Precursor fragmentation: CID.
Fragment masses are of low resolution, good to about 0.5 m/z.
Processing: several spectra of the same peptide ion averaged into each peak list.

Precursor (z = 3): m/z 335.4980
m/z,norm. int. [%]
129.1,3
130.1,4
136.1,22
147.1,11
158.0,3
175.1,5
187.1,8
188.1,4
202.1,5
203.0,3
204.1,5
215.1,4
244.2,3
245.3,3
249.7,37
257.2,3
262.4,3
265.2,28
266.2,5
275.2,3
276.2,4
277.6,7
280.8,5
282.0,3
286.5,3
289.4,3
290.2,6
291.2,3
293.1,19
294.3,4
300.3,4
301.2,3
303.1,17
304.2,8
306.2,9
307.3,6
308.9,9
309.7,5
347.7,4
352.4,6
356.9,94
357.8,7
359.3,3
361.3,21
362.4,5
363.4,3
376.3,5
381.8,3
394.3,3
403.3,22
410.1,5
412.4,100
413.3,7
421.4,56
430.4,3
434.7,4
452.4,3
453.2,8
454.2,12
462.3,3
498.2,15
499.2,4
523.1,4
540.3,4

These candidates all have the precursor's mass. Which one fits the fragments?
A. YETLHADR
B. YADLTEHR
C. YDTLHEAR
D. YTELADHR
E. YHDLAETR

YETLHADR, candidate A. Matching b and y ions: 11 for A, 2 for B, 4 for C, 7 for D and 8 for E.

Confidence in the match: 0.99
Ion assignments:
136.1  imm Y
147.1  b2^2
175.1  y1
249.7  y4^2
265.2  a2
290.2  y2
293.1  b2
306.2  y5^2
356.9  y6^2
361.3  y3
362.4  y3 isotope
412.4  y7-H2O^2
421.4  y7^2
498.2  y4
499.2  y4 isotope